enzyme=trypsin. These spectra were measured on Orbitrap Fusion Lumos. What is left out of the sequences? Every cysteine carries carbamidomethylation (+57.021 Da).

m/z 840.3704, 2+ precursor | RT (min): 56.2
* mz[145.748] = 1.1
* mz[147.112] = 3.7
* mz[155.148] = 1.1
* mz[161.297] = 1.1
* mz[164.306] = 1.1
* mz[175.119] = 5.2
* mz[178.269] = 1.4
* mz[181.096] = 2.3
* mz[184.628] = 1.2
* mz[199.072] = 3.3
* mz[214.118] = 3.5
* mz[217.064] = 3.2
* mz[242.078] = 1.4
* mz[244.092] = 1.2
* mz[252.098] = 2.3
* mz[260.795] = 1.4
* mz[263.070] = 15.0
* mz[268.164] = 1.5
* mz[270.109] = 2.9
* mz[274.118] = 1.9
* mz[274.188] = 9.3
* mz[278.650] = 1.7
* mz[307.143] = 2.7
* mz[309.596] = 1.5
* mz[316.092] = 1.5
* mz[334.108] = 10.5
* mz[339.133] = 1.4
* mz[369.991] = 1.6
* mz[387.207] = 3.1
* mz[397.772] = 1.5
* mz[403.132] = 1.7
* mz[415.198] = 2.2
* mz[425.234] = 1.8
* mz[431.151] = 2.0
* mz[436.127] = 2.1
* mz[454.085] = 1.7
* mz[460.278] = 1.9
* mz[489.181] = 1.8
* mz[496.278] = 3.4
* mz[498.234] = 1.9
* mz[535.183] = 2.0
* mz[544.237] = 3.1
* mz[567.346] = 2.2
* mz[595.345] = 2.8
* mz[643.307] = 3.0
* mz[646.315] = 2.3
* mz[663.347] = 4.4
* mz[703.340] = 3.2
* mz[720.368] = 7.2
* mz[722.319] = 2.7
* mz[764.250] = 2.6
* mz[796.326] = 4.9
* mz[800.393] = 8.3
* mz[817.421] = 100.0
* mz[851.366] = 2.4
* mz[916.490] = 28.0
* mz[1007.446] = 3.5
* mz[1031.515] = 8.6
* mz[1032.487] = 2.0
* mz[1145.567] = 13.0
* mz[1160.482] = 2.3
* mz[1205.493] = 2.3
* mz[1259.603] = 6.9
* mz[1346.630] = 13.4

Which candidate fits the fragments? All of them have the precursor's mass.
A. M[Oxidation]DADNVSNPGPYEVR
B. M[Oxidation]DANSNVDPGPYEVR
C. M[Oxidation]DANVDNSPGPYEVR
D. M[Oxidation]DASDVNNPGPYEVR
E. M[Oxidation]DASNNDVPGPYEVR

E (M[Oxidation]DASNNDVPGPYEVR). Matched b and y ions: 8 for A, 11 for B, 8 for C, 9 for D and 14 for E.

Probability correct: 0.99
Peak annotations: y1 = 175.119 | b2-CH4SO = 199.072 | b2 = 263.070 | b3-CH4SO = 270.109 | y2 = 274.188 | b3 = 334.108 | b4-H2O = 403.132 | int PGPY = 415.198 | int SNND = 431.151 | b5 = 535.183 | int PGPYE = 544.237 | int PGPYEV = 643.307 | y5-NH3 = 646.315 | y5 = 663.347 | y6-NH3 = 703.340 | y6 = 720.368 | b7 = 764.250 | y7-NH3 = 800.393 | y7 = 817.421 | y8 = 916.490 | y9 = 1031.515 | y10 = 1145.567 | y11 = 1259.603 | y12 = 1346.630